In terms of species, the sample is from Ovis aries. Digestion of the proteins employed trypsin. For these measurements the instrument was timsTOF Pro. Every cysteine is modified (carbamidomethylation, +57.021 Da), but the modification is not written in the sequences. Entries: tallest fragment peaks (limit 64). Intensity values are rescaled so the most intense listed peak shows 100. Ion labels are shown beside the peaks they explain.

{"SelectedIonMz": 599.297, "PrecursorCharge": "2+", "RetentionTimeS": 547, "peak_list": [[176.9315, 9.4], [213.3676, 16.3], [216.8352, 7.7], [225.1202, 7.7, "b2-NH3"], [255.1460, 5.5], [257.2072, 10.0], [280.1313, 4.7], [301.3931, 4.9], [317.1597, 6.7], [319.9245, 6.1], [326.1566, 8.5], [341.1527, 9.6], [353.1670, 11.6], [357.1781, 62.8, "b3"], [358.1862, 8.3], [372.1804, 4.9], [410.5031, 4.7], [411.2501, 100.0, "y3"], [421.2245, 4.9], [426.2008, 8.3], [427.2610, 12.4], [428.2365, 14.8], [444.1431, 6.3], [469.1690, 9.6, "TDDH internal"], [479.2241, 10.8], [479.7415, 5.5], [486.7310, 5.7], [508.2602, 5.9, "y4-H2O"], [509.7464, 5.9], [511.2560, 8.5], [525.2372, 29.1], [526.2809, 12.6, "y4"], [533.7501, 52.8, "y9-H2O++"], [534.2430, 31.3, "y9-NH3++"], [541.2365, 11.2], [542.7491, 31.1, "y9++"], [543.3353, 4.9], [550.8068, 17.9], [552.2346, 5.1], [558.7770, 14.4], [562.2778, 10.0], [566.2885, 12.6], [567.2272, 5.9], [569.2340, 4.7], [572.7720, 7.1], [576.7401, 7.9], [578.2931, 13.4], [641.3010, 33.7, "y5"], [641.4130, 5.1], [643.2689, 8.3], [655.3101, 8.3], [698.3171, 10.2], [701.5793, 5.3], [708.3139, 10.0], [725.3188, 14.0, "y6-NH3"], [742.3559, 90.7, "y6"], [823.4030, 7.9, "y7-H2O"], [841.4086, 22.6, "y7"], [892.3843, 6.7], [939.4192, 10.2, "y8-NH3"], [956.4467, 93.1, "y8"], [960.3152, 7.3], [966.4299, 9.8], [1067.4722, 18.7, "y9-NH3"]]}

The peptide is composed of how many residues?
It has 10 residues.

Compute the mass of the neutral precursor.
Evaluating 2 × (m/z − 1.00728) gives 1196.579 Da.

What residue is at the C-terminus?
Arginine (R)

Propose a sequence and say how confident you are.
LQDVTDDHVR
Estimated confidence: near certain, 99%

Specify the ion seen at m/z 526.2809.
m/z 526.2809 is assigned as y4, that is, the last 4 residues (DHVR), charge 1+.

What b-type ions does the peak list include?
b3.